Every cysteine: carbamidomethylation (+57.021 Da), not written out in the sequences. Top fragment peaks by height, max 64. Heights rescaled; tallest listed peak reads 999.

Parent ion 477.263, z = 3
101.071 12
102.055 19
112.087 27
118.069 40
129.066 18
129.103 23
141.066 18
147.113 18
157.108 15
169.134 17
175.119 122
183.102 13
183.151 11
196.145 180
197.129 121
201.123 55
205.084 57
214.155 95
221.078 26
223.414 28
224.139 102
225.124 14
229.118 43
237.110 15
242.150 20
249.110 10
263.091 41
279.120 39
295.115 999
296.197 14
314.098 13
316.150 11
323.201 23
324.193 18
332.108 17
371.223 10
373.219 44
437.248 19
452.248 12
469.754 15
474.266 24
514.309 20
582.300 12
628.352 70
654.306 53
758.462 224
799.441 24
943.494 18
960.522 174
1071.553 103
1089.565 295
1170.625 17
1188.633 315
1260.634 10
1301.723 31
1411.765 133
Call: QLVESDINSLRR (99%)
Elemental formula: C59H104N20O21
Share of listed intensity explained: 50%
Bond coverage: 7 of 11
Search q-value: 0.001
Residues the ladder does not order: I7-R11
Marked peaks: 1188.633 is y10; 1089.565 is y9; 758.462 is y6; 960.522 is y8; 175.119 is y1; 1071.553 is y9-H2O; 224.139 is b2-H2O; 214.155 is a2; 628.352 is y5-NH3; 201.123 is internal SL; 654.306 is b6-H2O; 229.118 is internal VE; 1301.723 is y11; 112.087 is Imm-R-NH3; 242.150 is b2; 514.309 is y4-NH3; 437.248 is y7²⁺; 102.055 is Imm-E; 943.494 is y8-NH3; 324.193 is b3-NH3; 332.108 is internal ESD; 1170.625 is y10-H2O; 157.108 is y1-H2O; 225.124 is b2-NH3; 314.098 is internal ESD-H2O; 452.248 is b4-H2O; 101.071 is a1; 316.150 is internal VES; 371.223 is y6-NH3²⁺

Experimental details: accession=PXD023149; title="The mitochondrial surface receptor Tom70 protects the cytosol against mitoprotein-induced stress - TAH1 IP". The sample was taken from Saccharomyces cerevisiae. Recorded for this sample: material: cell lysate; extract: GFP-Trap immunoprecipitate. The protein sample was treated with trypsin for digestion. MS instrument: Q Exactive HF. Charge deconvolution was applied to those fragments whose charge was readable.